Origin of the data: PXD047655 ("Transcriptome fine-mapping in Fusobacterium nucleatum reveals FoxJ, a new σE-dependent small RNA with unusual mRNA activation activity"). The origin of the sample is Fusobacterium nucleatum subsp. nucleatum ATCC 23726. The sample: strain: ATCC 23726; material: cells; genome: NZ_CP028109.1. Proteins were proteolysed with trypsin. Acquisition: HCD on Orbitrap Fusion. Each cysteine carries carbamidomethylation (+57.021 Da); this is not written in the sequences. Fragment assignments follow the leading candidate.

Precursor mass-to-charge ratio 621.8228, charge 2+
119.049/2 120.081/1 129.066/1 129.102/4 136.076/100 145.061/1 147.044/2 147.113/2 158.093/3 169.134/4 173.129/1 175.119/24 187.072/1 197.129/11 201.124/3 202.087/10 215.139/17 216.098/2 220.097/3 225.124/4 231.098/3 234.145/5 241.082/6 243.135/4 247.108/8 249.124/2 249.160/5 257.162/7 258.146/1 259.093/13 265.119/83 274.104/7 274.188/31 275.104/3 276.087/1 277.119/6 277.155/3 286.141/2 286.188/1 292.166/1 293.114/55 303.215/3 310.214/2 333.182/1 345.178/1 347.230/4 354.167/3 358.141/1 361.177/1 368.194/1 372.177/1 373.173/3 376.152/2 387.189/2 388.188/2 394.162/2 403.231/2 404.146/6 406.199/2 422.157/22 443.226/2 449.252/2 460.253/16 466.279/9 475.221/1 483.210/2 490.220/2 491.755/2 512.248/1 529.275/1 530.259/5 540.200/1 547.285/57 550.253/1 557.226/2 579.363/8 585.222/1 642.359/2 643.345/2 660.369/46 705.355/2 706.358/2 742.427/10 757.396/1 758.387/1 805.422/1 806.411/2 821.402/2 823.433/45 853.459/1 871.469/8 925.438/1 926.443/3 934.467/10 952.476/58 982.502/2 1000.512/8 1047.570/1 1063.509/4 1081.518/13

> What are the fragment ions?
y1 +R 175.12; y2 +K 303.22; y3 +Y 466.28; y4 +I 579.36; y5 +Y 742.43; y6 +E 871.47; y7 +E 1000.51; b2 +EL 243.14; b3 +E 372.18; y1-NH3 158.09; y2-NH3 286.19; y3-NH3 449.25; y6-H2O 853.46; y7-H2O 982.50; y7-H2O++ 491.76; b2-H2O 225.12; b3-H2O 354.17; b4-H2O 483.21; a2 215.14; int(EYI-H2O) 388.19; int(EEY-H2O) 404.15; int(EYI) 406.20; int(EEY) 422.16; imm(Y) 136.08

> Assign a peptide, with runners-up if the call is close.
ELEEYIYKR
Assignment confidence: 99%

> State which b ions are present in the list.
b2 and b3.

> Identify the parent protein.
Helicase C-terminal domain protein (HMPREF0397_1790, D5RF05), residues 83 to 91.

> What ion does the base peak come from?
m/z 136.076 is identified as imm(Y), representing the immonium ion of tyrosine.